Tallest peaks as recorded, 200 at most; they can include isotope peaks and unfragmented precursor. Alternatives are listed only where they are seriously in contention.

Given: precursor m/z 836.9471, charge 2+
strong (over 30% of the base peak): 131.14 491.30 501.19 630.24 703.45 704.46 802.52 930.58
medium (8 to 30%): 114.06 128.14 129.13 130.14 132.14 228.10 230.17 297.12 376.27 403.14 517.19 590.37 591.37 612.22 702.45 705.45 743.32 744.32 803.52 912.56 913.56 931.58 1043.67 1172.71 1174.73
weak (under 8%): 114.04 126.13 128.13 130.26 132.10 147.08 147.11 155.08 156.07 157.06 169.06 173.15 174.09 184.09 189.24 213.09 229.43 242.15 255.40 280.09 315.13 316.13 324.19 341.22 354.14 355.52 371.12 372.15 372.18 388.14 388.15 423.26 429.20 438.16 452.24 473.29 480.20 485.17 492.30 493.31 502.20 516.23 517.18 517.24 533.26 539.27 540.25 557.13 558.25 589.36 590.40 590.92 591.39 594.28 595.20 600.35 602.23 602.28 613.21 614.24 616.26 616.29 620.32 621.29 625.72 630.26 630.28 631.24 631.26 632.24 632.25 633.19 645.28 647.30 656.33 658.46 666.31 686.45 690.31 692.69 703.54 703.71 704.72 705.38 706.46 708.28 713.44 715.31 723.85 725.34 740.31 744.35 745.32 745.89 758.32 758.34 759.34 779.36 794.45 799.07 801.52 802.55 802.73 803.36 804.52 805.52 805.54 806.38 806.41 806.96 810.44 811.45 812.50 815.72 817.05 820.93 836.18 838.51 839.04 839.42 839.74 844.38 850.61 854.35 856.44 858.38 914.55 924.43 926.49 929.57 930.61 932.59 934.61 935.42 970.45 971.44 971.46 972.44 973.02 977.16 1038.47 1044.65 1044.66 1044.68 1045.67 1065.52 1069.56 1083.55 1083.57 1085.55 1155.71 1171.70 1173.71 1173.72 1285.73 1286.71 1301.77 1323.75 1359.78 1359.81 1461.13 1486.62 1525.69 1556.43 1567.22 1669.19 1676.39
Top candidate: [Acetyl]-ANSGEELQVIVDK[TMT6plex], 0.99
PTMs: acetylation on the N-terminus and a TMT 6/10/11-plex tag on K13
Molecular formula: C69[13C]4H122N17[15N]O26
Precursor error: -5.1 ppm
Matched intensity: 62%
Neutral mass: 1671.880 Da
Marked peaks: {"376.27": "y1", "491.30": "y2", "590.37": "y3", "703.45": "y4", "802.52": "y5", "930.58": "y6", "1043.67": "y7", "1172.71": "y8", "1301.77": "y9", "114.06": "b1", "228.10": "b2", "315.13": "b3", "372.15": "b4", "501.19": "b5", "630.24": "b6", "743.32": "b7", "970.45": "b9", "1083.55": "b10", "473.29": "y2-H2O", "912.56": "y6-H2O", "297.12": "b3-H2O", "354.14": "b4-H2O", "612.22": "b6-H2O", "613.21": "b6-NH3", "854.35": "b8-NH3", "1065.52": "b10-H2O", "341.22": "internal-LQV", "388.15": "internal-NSGE", "403.14": "internal-SGEE", "429.20": "internal-GEEL", "126.13": "tag reporter", "128.13": "tag reporter", "128.14": "tag reporter", "129.13": "tag reporter", "130.14": "tag reporter", "131.14": "tag reporter", "132.14": "tag reporter M+1", "492.30": "y2 M+1", "493.31": "y2 M+2", "502.20": "b5 M+1", "631.24": "b6 M+1", "704.46": "y4 M+1", "705.45": "y4 M+2", "706.46": "y4 M+3", "744.32": "b7 M+1", "913.56": "y6-H2O M+1", "931.58": "y6 M+1", "932.59": "y6 M+2", "971.46": "b9 M+1", "1044.66": "y7 M+1", "1045.67": "y7 M+2", "1173.71": "y8 M+1"}

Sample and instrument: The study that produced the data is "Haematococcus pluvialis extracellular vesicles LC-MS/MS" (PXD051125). EVs isolated from culture medium; proteins extracted with an exosome protein kit, reduced with DTT, alkylated with iodoacetamide, trypsin digested, C18 desalted, TMT labelled, HPLC fractionated, LC-MS/MS, MaxQuant. Experimental condition: organism: Haematococcus pluvialis; material: extracellular vesicles from culture medium; treatment: high light (350 µmol/m2/s) and sodium acetate (45 mM) stress; extract: exosome protein extraction kit, tryptic peptides; method: TMT labelling, HPLC fractionation, LC-MS/MS. Cleaved with trypsin.